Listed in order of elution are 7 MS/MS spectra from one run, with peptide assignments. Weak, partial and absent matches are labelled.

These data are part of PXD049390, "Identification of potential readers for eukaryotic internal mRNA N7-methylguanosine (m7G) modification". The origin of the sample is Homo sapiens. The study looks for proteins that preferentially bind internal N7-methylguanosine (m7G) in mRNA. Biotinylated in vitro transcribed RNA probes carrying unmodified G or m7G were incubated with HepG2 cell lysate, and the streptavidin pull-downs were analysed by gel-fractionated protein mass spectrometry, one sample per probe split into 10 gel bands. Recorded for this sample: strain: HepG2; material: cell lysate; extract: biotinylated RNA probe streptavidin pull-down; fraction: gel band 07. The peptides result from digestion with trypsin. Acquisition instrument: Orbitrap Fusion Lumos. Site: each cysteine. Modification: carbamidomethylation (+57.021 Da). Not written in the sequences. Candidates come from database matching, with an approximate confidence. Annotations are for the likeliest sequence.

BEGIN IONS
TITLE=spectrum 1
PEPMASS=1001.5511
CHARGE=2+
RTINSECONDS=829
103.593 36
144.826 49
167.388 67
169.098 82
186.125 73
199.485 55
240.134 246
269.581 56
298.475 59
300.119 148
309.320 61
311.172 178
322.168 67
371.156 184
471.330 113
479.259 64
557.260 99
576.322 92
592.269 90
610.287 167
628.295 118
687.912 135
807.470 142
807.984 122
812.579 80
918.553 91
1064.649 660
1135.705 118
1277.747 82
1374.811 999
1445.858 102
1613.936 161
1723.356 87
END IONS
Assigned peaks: y4 = 471.330 | y10 = 1064.649 | y11 +A = 1135.705 | y13 +AA = 1277.747 | y14 +P = 1374.811 | y14(2+) = 687.912 | y15 +A = 1445.858 | y17 +PA = 1613.936 | y17(2+) = 807.470 | b6 = 557.260 | b7 +A = 628.295 | b3-H2O = 300.119 | b4-H2O = 371.156 | b7-H2O = 610.287 | internal AP = 169.098 | internal APA = 240.134 | internal APAA = 311.172 | internal PAAPAA = 479.259
Match: SETAPAAPAAAPPAEKAPVKK (90%)

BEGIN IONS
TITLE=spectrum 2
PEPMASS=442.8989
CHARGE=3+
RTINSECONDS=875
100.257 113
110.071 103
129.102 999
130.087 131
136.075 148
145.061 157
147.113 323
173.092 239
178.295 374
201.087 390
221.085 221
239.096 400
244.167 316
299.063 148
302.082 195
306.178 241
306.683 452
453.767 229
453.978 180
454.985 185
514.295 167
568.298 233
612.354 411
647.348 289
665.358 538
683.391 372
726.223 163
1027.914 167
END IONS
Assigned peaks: no assignments
Match: no confident match

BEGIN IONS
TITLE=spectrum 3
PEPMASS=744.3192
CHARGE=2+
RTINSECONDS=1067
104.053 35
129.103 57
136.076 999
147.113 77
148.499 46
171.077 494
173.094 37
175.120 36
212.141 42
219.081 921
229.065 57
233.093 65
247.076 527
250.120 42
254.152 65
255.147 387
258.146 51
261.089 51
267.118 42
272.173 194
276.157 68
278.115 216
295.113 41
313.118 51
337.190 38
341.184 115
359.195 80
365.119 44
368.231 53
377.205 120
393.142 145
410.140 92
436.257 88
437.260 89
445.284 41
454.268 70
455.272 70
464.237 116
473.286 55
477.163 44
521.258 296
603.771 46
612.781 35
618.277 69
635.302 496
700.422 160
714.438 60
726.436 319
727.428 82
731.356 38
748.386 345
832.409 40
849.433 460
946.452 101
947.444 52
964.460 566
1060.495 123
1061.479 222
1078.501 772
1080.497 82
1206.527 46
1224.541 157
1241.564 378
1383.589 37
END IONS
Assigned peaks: y1 +K = 147.113 | y2 +E = 276.157 | y3 +T = 377.205 | y4 +S = 464.237 | y5 +G = 521.258 | y6 +N = 635.302 | y7 +L = 748.386 | y8 +T = 849.433 | y9 +D = 964.460 | y10 +N = 1078.501 | y11 +Y = 1241.564 | b2 +DM = 247.076 | b3 +Y = 410.140 | y1-H2O = 129.103 | y2-H2O = 258.146 | y3-H2O = 359.195 | y6-NH3 = 618.277 | y7-NH3 = 731.356 | y8-NH3 = 832.409 | y9-H2O = 946.452 | y9-NH3 = 947.444 | y10-H2O = 1060.495 | y10-NH3 = 1061.479 | y11-NH3 = 1224.541 | y11-NH3(2+) = 612.781 | b2-H2O = 229.065 | a2 = 219.081 | internal YN-CO = 250.120 | internal MY-CO = 267.118 | internal YN = 278.115 | internal MY = 295.113 | internal YND = 393.142 | M immonium = 104.053 | Y immonium = 136.076
Match: DMYNDTLNGSTEK (99%)

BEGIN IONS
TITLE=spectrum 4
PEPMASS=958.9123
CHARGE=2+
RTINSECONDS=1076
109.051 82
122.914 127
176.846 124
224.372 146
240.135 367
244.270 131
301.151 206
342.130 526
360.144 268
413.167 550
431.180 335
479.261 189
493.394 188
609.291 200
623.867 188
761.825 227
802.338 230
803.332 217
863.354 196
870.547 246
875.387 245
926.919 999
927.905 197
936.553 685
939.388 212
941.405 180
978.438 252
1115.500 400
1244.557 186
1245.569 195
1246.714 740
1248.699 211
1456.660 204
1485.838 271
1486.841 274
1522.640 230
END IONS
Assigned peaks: y6 = 802.338 | y7 +H = 939.388 | b3 +KGD = 301.151 | b8 = 978.438 | b9 +H = 1115.500 | b10 +E = 1244.557 | b12 +YD = 1522.640 | b12(2+) = 761.825 | y5-CH4SO = 609.291 | prec-CH4SO(2+) = 926.919 | b10 M+1 = 1245.569
Match: KGDQCEFLHEYDM(ox)TK (90%)

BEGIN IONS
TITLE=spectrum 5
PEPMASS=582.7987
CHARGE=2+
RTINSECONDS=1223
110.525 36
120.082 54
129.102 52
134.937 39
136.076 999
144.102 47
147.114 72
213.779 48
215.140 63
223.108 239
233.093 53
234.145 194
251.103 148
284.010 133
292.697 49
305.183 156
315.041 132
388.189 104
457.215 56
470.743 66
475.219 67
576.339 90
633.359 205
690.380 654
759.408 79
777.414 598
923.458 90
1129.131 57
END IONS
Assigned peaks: y1 +K = 147.114 | y6 = 633.359 | y7 +G = 690.380 | y8 +S = 777.414 | b3 +(pyro)-QYL = 388.189 | b4 +S = 475.219 | y1-H2O = 129.102 | y8-H2O = 759.408 | b4-H2O = 457.215 | Y immonium = 136.076
Match: (pyro)-QYLSGQGTSLK (90%)

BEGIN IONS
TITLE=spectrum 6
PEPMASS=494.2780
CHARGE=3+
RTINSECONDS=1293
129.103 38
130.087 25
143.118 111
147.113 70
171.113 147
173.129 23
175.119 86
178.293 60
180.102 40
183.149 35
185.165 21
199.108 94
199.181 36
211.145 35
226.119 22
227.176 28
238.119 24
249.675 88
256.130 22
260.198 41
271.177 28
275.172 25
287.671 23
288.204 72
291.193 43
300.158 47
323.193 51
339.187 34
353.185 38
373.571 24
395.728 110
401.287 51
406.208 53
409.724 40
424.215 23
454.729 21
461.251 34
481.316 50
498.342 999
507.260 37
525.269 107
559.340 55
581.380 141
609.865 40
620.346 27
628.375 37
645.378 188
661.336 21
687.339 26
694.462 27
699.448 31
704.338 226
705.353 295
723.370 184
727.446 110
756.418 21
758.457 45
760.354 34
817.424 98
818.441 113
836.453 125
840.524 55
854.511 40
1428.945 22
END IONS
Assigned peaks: y1 +R = 175.119 | y2 +I = 288.204 | y3 +L = 401.287 | y4 +P = 498.342 | y4(2+) = 249.675 | y5 +M(ox) = 645.378 | y5(2+) = 323.193 | y6 +I = 758.457 | b2 +TP = 199.108 | b3 +T = 300.158 | b6 +PAG = 525.269 | b8 +PT = 723.370 | b9 +I = 836.453 | y2-NH3 = 271.177 | y4-NH3 = 481.316 | y5-CH4SO = 581.380 | y5-CH4SO(2+) = 291.193 | y6-CH4SO = 694.462 | b6-H2O = 507.260 | b8-H2O = 705.353 | b9-H2O = 818.441 | a2 = 171.113 | internal PL-CO = 183.149 | internal LI-CO = 199.181 | internal PL = 211.145 | internal PAG = 226.119 | internal LI = 227.176 | internal GPT-H2O = 238.119 | internal GPT = 256.130
Match: TPTPAGPTIM(ox)PLIR (99%)

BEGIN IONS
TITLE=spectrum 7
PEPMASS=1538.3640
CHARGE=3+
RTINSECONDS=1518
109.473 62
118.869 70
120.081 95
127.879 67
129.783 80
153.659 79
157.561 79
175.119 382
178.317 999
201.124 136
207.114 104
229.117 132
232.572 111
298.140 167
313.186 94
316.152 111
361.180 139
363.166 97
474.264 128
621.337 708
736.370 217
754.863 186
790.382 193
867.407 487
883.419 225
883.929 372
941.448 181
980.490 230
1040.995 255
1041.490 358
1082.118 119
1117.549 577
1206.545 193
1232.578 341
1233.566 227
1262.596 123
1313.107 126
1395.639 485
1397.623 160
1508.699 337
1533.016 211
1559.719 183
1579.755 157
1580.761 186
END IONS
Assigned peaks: y1 +R = 175.119 | y3 +AD = 361.180 | y4 +L = 474.264 | y5 +F = 621.337 | y6 +D = 736.370 | y7 +M = 867.407 | y8 +L = 980.490 | y9 +H = 1117.549 | y10 +D = 1232.578 | y11 +Y = 1395.639 | y12 +L = 1508.699 | y12(2+) = 754.863 | y13 +A = 1579.755 | y13(2+) = 790.382 | y14(2+) +W = 883.419 | y17(2+) +SLD = 1040.995 | y21(2+) = 1262.596 | y22(2+) +T = 1313.107 | y26(2+) = 1559.719 | b2 +EV = 229.117 | b3 +S = 316.152 | b3-H2O = 298.140 | a2 = 201.124 | internal SFQ = 363.166 | F immonium = 120.081 | y14(2+) M+1 = 883.929 | y17(2+) M+1 = 1041.490 | y13 M+1 = 1580.761
Match: EVSFQSTGESEWKDTNYTLNTDSLDWALYDHLMDFLADR (99%)